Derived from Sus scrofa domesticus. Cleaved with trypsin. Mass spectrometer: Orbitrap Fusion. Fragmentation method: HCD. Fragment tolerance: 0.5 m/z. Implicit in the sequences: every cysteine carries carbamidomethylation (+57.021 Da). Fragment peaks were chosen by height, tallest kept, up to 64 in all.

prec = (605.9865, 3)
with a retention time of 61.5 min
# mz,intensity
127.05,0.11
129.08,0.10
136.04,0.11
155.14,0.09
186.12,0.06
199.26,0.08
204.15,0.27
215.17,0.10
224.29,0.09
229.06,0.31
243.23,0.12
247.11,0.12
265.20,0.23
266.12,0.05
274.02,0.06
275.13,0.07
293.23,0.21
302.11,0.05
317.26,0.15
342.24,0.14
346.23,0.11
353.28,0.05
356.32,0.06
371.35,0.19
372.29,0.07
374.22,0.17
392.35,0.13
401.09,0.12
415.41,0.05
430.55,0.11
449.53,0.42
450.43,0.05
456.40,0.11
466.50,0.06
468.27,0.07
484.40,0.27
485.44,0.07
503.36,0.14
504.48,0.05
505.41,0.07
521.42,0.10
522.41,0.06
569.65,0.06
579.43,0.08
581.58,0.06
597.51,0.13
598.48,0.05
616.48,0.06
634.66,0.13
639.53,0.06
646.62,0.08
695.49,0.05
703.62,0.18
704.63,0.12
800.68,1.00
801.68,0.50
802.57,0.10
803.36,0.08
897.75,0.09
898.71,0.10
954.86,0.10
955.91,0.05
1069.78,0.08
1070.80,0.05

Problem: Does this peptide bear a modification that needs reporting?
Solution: No modifications to list.

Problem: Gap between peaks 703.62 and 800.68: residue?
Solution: The gap amounts to 97.06; the matching residue is proline (P) at residue mass 97.05.

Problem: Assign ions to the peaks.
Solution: y8 at 800.68 | y8 M+1 at 801.68 | y9^2+ at 449.53 | y2 at 204.15 | a2 at 265.20 | b2 at 293.23 | y7 at 703.62 | y3 at 317.26 | b4-H2O at 503.36 | b3 at 392.35 | b5 at 634.66 | y8^2+ at 401.09 | y4 at 430.55 | Imm-Y at 136.04 | y10 at 954.86 | b4 at 521.42 | y9 at 897.75 | y11 at 1069.78 | y6 at 646.62 | y13-H2O^2+ at 639.53 | b5-H2O at 616.48 | b4-H2O M+1 at 504.48 | y11 M+1 at 1070.80 | y10 M+1 at 955.91

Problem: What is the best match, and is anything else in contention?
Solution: EYVELLDGPPGSEIIGK
ID confidence: 99%

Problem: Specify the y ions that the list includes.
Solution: y2, y3, y4, y6, y7, y8, y9, y10 and y11.